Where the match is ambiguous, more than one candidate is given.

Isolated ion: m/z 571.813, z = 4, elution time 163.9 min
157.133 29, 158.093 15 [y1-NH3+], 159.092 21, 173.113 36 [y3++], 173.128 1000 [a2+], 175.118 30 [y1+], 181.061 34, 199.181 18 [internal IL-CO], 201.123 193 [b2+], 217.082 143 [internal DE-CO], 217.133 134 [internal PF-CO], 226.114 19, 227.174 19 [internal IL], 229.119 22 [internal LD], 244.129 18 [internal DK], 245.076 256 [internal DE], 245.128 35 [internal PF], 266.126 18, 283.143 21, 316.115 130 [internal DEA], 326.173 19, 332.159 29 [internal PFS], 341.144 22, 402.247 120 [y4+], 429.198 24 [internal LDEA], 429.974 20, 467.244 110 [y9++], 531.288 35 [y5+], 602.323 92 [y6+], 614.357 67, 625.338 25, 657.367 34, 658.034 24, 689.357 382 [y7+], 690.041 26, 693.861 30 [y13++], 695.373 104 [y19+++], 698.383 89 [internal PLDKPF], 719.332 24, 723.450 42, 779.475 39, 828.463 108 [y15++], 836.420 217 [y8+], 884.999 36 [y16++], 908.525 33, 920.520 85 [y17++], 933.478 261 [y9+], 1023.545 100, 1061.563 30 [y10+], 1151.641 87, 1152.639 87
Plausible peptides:
#1 SLDEAILRPLDKPFSAEGGLR [0.99]
Modified residues: none | Theoretical neutral mass: 2283.2223 Da | Matched intensity: 83% | Source protein: Phosphogluconate dehydratase (edd, P31961) | Location: 401-421 | Species: Pseudomonas aeruginosa | Neutral mass: 2283.223 Da

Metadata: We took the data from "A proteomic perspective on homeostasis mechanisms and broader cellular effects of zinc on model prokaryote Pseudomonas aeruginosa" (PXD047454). The analysed material came from Pseudomonas aeruginosa PAO1. Conditions of this sample: material: cells; medium: M9 minimal medium; time: 16 h (mid-log phase). The proteins underwent trypsin digestion. Mass spectrometer: Q Exactive.